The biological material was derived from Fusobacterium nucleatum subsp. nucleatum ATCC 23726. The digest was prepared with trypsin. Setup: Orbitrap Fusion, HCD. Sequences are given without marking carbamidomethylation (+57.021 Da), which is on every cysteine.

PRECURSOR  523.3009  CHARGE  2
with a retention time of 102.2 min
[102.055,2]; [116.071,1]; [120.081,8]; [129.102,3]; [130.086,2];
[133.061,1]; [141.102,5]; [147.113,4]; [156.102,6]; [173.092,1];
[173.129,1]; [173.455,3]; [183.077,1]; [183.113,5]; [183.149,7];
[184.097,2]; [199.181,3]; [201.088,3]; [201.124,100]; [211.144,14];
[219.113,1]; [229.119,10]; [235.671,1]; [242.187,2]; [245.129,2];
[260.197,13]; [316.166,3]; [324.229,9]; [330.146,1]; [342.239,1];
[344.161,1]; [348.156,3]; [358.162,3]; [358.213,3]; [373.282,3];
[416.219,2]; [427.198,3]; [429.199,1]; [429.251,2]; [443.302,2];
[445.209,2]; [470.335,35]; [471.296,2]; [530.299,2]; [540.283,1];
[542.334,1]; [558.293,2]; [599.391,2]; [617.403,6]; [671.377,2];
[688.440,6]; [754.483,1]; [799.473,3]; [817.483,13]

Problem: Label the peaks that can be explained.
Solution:
147.113	y1 +K
260.197	y2 +L
373.282	y3 +L
470.335	y4 +P
235.671	y4++
617.403	y5 +F
688.440	y6 +A
817.483	y7 +E
229.119	b2 +DI
358.162	b3 +E
429.199	b4 +A
129.102	y1-H2O
130.086	y1-NH3
242.187	y2-H2O
799.473	y7-H2O
201.124	a2
173.092	internal EA-CO
183.077	internal EA-H2O
183.149	internal PL-CO
201.088	internal EA
211.144	internal PL
219.113	internal AF
245.129	internal FP
316.166	internal AFP
324.229	internal PLL
330.146	internal EAF-H2O
348.156	internal EAF
358.213	internal FPL
429.251	internal AFPL
445.209	internal EAFP
471.296	internal FPLL
102.055	imm. E
120.081	imm. F

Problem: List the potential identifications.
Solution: DIEAFPLLK 0.99

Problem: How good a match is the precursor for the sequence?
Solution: The deviation from the calculated m/z of 523.3001 is +1.6 ppm.

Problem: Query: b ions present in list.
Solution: b2, b3 and b4.